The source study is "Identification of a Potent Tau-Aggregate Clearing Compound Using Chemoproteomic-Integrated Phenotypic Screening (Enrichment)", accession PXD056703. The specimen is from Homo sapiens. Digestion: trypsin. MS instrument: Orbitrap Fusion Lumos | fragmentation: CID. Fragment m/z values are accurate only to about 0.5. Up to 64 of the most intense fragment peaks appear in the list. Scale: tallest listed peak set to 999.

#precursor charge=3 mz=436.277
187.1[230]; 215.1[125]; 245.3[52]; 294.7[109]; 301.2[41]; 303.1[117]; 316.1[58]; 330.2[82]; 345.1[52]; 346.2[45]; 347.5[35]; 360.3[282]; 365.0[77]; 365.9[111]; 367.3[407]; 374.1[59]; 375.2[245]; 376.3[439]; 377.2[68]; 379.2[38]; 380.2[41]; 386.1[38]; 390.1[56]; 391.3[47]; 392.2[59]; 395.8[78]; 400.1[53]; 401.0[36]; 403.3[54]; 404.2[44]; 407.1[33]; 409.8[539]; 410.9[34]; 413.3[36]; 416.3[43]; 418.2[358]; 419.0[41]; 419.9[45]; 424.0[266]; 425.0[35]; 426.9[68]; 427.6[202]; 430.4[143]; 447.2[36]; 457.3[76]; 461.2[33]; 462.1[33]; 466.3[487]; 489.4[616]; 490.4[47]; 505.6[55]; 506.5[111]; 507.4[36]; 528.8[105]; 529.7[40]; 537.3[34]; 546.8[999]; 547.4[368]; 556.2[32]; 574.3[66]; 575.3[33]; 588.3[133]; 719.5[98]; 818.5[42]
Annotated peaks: [(376.3, "y1 +K[+229.1629]"), (489.4, "y2 +L"), (588.3, "y6^2"), (466.3, "b6^2"), (409.8, "y5^2 or b5^2"), (430.4, "p-18^3"), (377.2, "y1+i"), (490.4, "y2+i")]
Best hit: MK[+229.1629]ELSLK[+229.1629]
Posterior probability: 40%
Competing matches: [+229.1629]-M[+15.9949]LQSIIK[+229.1629] (confidence 30%); other (confidence 30%)
Observed mass: 1305.809 Da